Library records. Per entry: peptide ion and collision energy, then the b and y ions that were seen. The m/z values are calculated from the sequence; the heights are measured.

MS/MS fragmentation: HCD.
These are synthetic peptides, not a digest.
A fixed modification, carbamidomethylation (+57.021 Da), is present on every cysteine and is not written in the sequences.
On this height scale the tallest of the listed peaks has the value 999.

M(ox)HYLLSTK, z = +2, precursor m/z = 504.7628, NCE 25
147.113	236	y1
248.160	160	y2
285.102	561	b2
335.193	291	y3
381.186	5	b6++
431.245	300	y7++
448.165	252	b3
448.277	175	y4
561.249	196	b4
561.361	322	y5
674.333	241	b5
724.424	999	y6
761.365	77	b6
861.483	163	y7
862.413	36	b7

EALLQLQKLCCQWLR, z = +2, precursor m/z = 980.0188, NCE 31
175.119	285	y1
201.087	517	b2
288.203	130	y2
314.171	999	b3
427.255	329	b4
474.282	164	y3
555.314	335	b5
582.294	55	y8++
602.341	98	y4
646.324	39	y9++
668.398	211	b6
702.866	149	y10++
762.372	209	y5
766.895	217	y11++
796.456	73	b7
823.437	398	y12++
879.979	248	y13++
915.497	113	y14++
922.402	663	y6
924.551	25	b8
1035.486	804	y7
1037.635	129	b9
1163.581	683	y8
1197.666	35	b10
1291.640	800	y9
1357.697	15	b11
1404.724	622	y10
1485.755	16	b12
1532.782	383	y11
1645.866	81	y12

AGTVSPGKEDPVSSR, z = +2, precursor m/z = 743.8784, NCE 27
175.119	32	y1
230.114	106	b3
329.182	36	b4
416.214	131	b5
513.267	33	b6
536.275	486	y10++
545.304	999	y5
579.791	552	y11++
629.325	147	y12++
660.331	63	y6
679.849	98	y13++
789.374	135	y7
942.453	700	b10
974.490	77	y9
1071.543	860	y10
1158.575	311	y11

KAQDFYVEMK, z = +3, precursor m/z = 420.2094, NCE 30
147.113	846	y1
200.139	128	b2
278.153	971	y2
328.198	143	b3
407.196	382	y3
443.225	960	b4
506.264	999	y4
590.293	678	b5
669.328	922	y5

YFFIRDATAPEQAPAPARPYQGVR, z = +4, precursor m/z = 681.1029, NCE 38
175.119	205	y1
274.187	10	y2
311.139	123	b2
331.209	14	y3
348.530	12	y9+++
404.560	16	y11+++
438.246	14	y7++
458.207	25	b3
459.267	11	y4
473.764	18	y8++
522.291	250	y9++
546.290	32	y15+++
557.809	99	y10++
571.292	14	b4
606.336	999	y11++
641.854	297	y12++
705.884	274	y13++
719.383	127	y6
727.393	21	b5
755.401	23	y21+++
770.405	195	y14++
804.424	106	y22+++
818.931	214	y15++
842.420	102	b6
853.447	33	y23+++
854.450	38	y16++
913.457	38	b7
940.492	25	y18++
1014.504	84	b8
1085.542	208	b9
1311.637	45	b11

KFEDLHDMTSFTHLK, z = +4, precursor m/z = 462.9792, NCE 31
147.113	716	y1
199.132	185	y3++
249.655	268	y4++
260.197	407	y2
276.171	72	b2
323.190	150	y5++
366.706	71	y6++
385.695	167	b6++
397.256	634	y3
406.197	271	y10+++
417.229	76	y7++
443.209	760	b7++
443.892	263	y11+++
498.303	999	y4
508.729	169	b8++
520.240	407	b4
559.253	175	b9++
568.268	73	b14+++
574.271	141	y14+++
602.769	150	b10++
608.793	303	y10++
633.324	176	b5
645.372	505	y5
665.335	107	y11++
722.848	212	y12++
732.404	386	y6
770.383	80	b6
787.369	202	y13++
833.452	319	y7